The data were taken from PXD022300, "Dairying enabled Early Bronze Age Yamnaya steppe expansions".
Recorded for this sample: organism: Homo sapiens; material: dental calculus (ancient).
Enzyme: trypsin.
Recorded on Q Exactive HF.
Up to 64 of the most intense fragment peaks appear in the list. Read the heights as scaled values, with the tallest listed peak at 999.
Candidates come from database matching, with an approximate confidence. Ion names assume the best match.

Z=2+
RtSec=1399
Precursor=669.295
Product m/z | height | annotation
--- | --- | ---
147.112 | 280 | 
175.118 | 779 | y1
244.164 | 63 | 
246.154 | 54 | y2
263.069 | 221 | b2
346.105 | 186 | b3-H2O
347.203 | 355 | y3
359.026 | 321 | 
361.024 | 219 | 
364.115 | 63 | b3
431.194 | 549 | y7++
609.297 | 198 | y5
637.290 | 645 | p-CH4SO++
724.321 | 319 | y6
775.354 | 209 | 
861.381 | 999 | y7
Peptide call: DM[Oxidation]TIHDFDTAR [near certain]
Mods: oxidation on M2; Elemental formula: C55H84N16O21S; Monoisotopic mass: 1336.5718 Da; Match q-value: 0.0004; Order taken from the database: D1-M2, F7-D8